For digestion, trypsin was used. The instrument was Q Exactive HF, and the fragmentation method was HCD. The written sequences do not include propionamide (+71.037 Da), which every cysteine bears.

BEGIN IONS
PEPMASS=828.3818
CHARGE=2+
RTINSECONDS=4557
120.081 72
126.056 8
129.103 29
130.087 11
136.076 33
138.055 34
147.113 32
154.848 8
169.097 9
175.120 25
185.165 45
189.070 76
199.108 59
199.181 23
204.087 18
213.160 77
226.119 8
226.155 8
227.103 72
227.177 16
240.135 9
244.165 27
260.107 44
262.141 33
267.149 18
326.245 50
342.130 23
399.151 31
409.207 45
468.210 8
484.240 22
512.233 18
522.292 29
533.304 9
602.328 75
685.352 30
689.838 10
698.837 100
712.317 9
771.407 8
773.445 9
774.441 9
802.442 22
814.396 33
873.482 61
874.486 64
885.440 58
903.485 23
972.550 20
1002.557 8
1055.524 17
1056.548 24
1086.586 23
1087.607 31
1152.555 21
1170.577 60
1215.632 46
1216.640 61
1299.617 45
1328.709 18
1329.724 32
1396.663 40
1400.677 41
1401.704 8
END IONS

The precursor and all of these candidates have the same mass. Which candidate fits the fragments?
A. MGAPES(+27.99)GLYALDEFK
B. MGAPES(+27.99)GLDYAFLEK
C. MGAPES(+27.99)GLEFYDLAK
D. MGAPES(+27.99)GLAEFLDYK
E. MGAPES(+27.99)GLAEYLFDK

MGAPES(+27.99)GLAEYLFDK, listed as E.

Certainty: 85%
What each peak is: y12^2+ at 698.837; b2 at 189.070; immonium F at 120.081; y10 at 1170.577; y7 at 885.440; y11 at 1299.617; y3 at 409.207; b3 at 260.107; y12 at 1396.663; y2 at 262.141; y6 at 814.396; immonium Y at 136.076; y1 at 147.113; PES(+27.99)G internal at 399.151; y5 at 685.352; y1-18 at 129.103; y4 at 522.292; PES(+27.99) internal at 342.130; y10-18 at 1152.555; PES(+27.99)GL internal at 512.233; y9 at 1055.524; y1-17 at 130.087; y12-18^2+ at 689.838; GAP internal at 226.119